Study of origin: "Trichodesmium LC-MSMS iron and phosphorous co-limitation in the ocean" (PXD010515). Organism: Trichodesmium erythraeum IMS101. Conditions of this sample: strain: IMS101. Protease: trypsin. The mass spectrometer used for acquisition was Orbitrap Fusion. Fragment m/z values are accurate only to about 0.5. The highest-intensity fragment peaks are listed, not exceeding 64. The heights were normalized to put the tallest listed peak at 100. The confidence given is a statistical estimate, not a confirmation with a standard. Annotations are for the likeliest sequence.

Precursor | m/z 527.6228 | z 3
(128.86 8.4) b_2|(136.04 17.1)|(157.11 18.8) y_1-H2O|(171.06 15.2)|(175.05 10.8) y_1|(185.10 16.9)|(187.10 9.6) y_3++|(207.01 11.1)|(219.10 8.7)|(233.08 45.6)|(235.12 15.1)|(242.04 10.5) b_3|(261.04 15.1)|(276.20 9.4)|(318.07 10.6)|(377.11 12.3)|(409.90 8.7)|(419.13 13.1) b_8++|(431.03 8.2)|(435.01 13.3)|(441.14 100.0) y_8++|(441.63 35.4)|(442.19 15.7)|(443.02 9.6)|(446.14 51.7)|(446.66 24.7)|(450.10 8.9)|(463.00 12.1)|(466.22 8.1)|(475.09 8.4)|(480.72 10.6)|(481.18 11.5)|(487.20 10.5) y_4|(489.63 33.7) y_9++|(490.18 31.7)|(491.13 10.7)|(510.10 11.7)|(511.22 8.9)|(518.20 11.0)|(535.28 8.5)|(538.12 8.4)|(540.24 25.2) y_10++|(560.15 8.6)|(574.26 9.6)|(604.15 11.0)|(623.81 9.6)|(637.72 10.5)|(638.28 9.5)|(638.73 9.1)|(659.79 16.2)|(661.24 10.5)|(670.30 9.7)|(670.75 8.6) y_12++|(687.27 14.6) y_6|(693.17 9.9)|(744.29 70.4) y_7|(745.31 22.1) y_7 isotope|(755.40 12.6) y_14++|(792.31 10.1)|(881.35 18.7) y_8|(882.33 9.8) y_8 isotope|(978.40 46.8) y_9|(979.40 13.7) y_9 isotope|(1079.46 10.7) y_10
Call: AGIFITPHGSINTPR
Assignment confidence: 0.99
Modifications: none | Formula: C71H113N21O20 | Monoisotopic mass: 1579.8471 Da | Precursor mass error: -0.3 ppm | Backbone bonds with an ion: 11 of 14 | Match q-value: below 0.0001 | Species: Trichodesmium erythraeum | Precursor neutral mass: 1579.847 Da | Order not shown by the fragments: F4-I5, S10-I11, T13-P14